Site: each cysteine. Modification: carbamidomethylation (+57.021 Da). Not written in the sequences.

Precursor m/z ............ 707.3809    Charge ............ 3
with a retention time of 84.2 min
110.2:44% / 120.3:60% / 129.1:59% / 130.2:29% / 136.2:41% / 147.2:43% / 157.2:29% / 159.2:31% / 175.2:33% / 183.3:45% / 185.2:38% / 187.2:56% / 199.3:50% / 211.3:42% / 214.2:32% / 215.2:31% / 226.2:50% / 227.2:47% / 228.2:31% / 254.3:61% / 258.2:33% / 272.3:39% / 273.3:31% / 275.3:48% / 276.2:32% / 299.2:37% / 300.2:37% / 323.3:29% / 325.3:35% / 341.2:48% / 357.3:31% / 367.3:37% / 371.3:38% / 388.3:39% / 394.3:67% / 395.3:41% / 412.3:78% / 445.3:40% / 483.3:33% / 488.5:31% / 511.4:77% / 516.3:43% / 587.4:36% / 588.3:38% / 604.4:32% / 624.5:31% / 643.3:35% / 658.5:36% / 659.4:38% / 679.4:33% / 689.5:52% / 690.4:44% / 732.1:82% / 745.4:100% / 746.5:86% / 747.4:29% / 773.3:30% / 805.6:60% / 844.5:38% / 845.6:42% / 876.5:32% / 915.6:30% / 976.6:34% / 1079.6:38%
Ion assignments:
m/z 147.2: y1
m/z 275.3: y3
m/z 388.3: y4
m/z 624.5: y6
m/z 1079.6: y11
m/z 604.4: y12++
m/z 732.1: y15++
m/z 805.6: y16++
m/z 254.3: b2
m/z 341.2: b3
m/z 412.3: b4
m/z 511.4: b5
m/z 658.5: b6
m/z 323.3: b3-H2O
m/z 226.2: a2
m/z 110.2: immonium H
m/z 120.3: immonium F
Potential peptides:
* [Delta:H(2)C(2)]-LNSAVFPSAQGGPLMHVIAGK 0.90
Mods: an acetaldehyde adduct on the N-terminus
Calculated monoisotopic mass: 2119.1248 Da
Matched intensity: 31%
Cleavages seen: 11 of 20
Measured neutral mass: 2119.121 Da
Residues whose order the peaks leave open: L1-N2, P7-A9, G11-M15, H16-V17, A19-G20

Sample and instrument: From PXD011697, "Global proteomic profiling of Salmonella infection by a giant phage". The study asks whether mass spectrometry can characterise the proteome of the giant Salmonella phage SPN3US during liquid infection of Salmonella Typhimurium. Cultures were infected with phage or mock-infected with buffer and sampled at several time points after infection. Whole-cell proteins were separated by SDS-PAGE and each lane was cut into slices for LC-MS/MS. The sample: organism: Salmonella enterica serovar Typhimurium; material: cells; medium: M9CA medium with glucose. For digestion, trypsin was used. Instrument of acquisition: Orbitrap Fusion Lumos. The fragment scans are low resolution (about ±0.5 m/z).